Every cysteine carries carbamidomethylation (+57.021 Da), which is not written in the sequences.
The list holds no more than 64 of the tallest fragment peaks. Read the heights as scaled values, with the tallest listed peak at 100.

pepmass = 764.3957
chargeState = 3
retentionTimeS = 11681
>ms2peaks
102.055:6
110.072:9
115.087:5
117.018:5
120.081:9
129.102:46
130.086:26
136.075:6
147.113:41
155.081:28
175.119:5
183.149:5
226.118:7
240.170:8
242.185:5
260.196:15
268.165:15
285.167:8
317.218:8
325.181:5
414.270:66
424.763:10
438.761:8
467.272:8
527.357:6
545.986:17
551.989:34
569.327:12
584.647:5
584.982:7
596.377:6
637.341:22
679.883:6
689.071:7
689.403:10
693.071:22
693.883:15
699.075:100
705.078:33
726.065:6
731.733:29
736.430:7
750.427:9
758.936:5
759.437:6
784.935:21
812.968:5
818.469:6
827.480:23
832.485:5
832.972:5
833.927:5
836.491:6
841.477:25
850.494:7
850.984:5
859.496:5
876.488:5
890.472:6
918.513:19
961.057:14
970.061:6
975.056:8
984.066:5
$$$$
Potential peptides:
#1 RRQQPPLGPSSS(ph)LLS(ph)LPGLK (prob. 0.40)
#2 RRQQPPLGPSS(ph)SLLS(ph)LPGLK (prob. 0.30)
#3 RRQQPPLGPS(ph)SSLLS(ph)LPGLK (prob. 0.25)
Same sequence; the site is what is uncertain.
From protein: TBC1 domain family member 10B (TBC1D10B, Q4KMP7) | Measured neutral mass: 2290.165 Da
Marked peaks for the first candidate: 147.11 -> y1, 260.20 -> y2, 317.22 -> y3, 414.27 -> y4, 527.36 -> y5, 569.33 -> b4, 285.17 -> b4++, 438.76 -> b7++, 467.27 -> b8++, 129.10 -> y1-H2O, 130.09 -> y1-NH3, 242.19 -> y2-H2O, 596.38 -> y6-H3PO4, 325.18 -> b5-NH3++, 859.50 -> b7-NH3, 637.34 -> b12-H3PO4++, 693.88 -> b13-H3PO4++, 750.43 -> b14-H3PO4++, 833.93 -> b15-H3PO4++, 890.47 -> b16-H3PO4++, 731.73 -> prec-H3PO4+++, 268.17 -> internal-PLG

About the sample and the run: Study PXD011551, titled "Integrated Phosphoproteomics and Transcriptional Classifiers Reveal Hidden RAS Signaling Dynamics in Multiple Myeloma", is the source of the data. Source organism: Homo sapiens. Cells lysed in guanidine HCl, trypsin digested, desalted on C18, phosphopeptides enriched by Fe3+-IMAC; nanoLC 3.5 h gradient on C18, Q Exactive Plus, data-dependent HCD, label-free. The sample: health: multiple myeloma; strain: AMO-1; extract: phosphopeptide enrichment (Fe3+-IMAC). Peptides were generated by digestion with trypsin. Mass spectrometer: Q Exactive Plus. Fragmentation method: HCD.